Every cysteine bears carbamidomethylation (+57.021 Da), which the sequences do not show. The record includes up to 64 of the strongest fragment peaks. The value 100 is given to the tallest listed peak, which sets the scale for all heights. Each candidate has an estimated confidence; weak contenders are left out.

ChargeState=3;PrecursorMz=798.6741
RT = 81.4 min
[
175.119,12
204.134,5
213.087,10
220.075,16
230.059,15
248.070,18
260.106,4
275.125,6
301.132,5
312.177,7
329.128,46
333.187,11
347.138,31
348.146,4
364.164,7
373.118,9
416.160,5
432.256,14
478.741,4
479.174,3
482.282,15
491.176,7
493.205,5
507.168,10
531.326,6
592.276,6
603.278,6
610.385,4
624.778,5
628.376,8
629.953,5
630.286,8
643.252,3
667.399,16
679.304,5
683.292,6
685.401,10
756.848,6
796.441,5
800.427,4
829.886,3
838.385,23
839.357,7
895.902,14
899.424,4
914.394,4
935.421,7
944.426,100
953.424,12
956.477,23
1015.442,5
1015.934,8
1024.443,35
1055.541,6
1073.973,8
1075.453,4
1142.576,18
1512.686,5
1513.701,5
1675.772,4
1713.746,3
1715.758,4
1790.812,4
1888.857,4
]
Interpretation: CSVCPDYD[-18.0106]LCSVCEGKGLHR [good, 85%]
Modified residues: dehydration on D8
Chemical formula: C97H152N30O33S4
Intensity explained: 71%
Protein match: Sequestosome-1 (SQSTM1, Q13501)
Protein positions: 142-161
Order not shown by the fragments: C1-S2, D8-C10, G17-L18
What each peak is:
175.119 y1
312.177 y2
482.282 y4
610.385 y5
667.399 y6
796.441 y7
956.477 y8
478.741 y8++
1055.541 y9
1142.576 y10
756.848 y13++
1675.772 y14
838.385 y14++
895.902 y15++
944.426 y16++
1024.443 y17++
683.292 y17+++
1073.973 y18++
248.070 b2
347.138 b3
507.168 b4
935.421 y16-H2O++
1015.442 y17-H2O++
1015.934 y17-NH3++
230.059 b2-H2O
329.128 b3-H2O
220.075 a2
479.174 a4
213.087 int(PD)
260.106 int(VC)
373.118 int(CPD)

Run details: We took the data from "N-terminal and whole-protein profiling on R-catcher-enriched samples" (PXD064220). Biological source: Homo sapiens. Sample details: material: cell line lysate, R-catcher-enriched proteins; treatment: R-catcher pull-down (N-terminal arginylation binder); extract: whole-protein tryptic digest, high-pH RPLC fractionated; fraction: high-pH fraction 11. Proteins were digested with trypsin. Note that the data were acquired on Q Exactive with HCD fragmentation.